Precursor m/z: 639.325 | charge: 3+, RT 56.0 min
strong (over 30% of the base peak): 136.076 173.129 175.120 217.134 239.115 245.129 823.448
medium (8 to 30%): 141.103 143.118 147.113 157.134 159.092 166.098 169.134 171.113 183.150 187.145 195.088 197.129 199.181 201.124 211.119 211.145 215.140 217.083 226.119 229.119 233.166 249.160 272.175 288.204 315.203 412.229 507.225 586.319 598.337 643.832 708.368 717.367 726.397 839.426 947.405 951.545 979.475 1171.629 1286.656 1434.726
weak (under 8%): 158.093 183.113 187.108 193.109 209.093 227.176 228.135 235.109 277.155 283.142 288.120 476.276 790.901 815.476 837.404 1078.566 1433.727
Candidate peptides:
  HTPFFN(+0.98)GYKPQFYIR - 0.99
Share of listed intensity explained: 57%
Bond coverage: 11 of 14
Residues the ladder does not order: H1-T2, G7-Y8, F12-Y13
Fragment annotation: 136.08 imm Y, 158.09 y1-NH3, 175.12 y1, 211.12 a2, 217.13 internal PF-CO, 226.12 internal PQ, 239.12 b2, 245.13 internal PF, 249.16 internal YI-CO, 277.16 internal YI, 288.20 y2, 412.23 y6^2+, 476.28 y7^2+, 507.23 internal PFFN(+0.98), 586.32 y9^2+, 598.34 y4, 643.83 y10^2+, 717.37 y11^2+, 726.40 y5, 790.90 y12^2+, 823.45 y6, 839.43 y13^2+, 947.41 b8-H2O, 951.55 y7, 1171.63 y9, 1286.66 y10, 1433.73 y11, 1434.73 y11 M+1

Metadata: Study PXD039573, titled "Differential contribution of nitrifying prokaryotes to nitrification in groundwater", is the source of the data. The study asks how complete ammonia oxidizers (comammox Nitrospira), ammonia-oxidizing bacteria and archaea contribute to nitrification in oligotrophic carbonate-rock groundwater with different ammonium and oxygen levels. Metaproteomics of filtered groundwater biomass from four wells (oxic and oxygen-deficient aquifers) was used to confirm in situ expression of nitrification proteins, alongside qPCR, amplicon, metagenomic and 15N-incubation data. The sample: material: groundwater filter biomass (0.2 µm); setting: karstic carbonate rock aquifer groundwater; extract: phenol-chloroform protein extract, in-gel tryptic digest. Proteolytic enzyme: trypsin. These are HCD spectra acquired on Q Exactive HF.